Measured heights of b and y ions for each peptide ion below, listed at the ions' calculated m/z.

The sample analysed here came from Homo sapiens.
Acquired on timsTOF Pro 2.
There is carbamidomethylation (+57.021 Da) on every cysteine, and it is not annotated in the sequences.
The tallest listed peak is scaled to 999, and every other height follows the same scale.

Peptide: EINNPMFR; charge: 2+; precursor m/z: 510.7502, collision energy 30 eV
322.187: 347 [y2]
357.177: 209 [b3]
453.228: 132 [y3]
550.281: 999 [y4]
664.324: 323 [y5]
778.366: 257 [y6]
891.451: 84 [y7]

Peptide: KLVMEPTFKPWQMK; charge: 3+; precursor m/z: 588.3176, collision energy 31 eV
242.186: 595 [b2]
345.176: 438 [y5^2]
406.212: 427 [y3]
581.807: 651 [y9^2]
592.291: 707 [y4]
601.338: 236 [b5]
646.329: 763 [y10^2]
689.344: 999 [y5]
761.383: 326 [y12^2]
817.439: 123 [y6]
817.925: 292 [y13^2]
946.507: 550 [b8]
964.507: 281 [y7]
1065.555: 112 [y8]
1162.608: 303 [y9]

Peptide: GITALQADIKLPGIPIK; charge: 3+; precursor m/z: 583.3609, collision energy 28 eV
260.197: 137 [y2]
357.250: 753 [y3]
489.839: 424 [y9^2]
624.408: 643 [y6]
646.900: 999 [y12^2]
703.443: 602 [y13^2]
737.492: 274 [y7]
738.961: 301 [y14^2]
789.485: 766 [y15^2]
865.587: 342 [y8]
978.671: 342 [y9]
1093.698: 329 [y10]
1164.735: 356 [y11]
1221.720: 164 [b12]

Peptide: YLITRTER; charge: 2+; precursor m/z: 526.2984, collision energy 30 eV
175.119: 710 [y1]
405.209: 999 [y3]
561.310: 855 [y4]
662.358: 722 [y5]
748.435: 505 [b6]
775.442: 770 [y6]

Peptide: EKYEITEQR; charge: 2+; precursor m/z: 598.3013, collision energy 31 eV
258.145: 999 [b2]
303.178: 487 [y2]
432.220: 425 [y3]
533.268: 300 [y4]
646.352: 575 [y5]
775.394: 125 [y6]
938.458: 562 [y7]

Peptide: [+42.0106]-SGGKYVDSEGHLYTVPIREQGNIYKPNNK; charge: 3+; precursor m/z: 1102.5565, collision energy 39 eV
472.251: 999 [y4]
535.251: 510 [b5]
600.346: 468 [y5]
749.346: 829 [b7]
1171.124: 808 [y20^2]
1272.585: 935 [b12]
1279.161: 574 [y22^2]
1353.661: 213 [b24^2]
1417.709: 659 [b25^2]

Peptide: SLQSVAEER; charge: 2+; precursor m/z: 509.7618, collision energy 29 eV
201.123: 220 [b2]
304.162: 87 [y2]
329.182: 39 [b3]
416.214: 212 [b4]
433.204: 197 [y3]
504.241: 999 [y4]
603.310: 279 [y5]
690.342: 909 [y6]
818.400: 527 [y7]

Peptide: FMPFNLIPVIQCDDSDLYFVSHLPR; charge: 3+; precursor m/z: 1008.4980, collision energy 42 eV
279.116: 892 [b2]
385.256: 196 [y3]
428.245: 785 [y7^2]
509.777: 999 [y8^2]
609.347: 375 [y5]
750.364: 660 [b6]
855.484: 696 [y7]
982.962: 928 [y16^2]
1081.023: 428 [y18^2]
1137.565: 178 [y19^2]
1246.658: 196 [y10]
1251.128: 750 [y21^2]
1333.690: 196 [y11]
1373.189: 714 [y23^2]
1448.717: 571 [y12]

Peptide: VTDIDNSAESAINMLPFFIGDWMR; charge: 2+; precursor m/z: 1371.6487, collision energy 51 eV
745.336: 999 [b7]
777.371: 895 [y6]
945.416: 208 [b9]
1168.561: 749 [y9]
1281.645: 500 [y10]
1330.612: 229 [b13]
1526.728: 500 [y12]
1574.737: 208 [b15]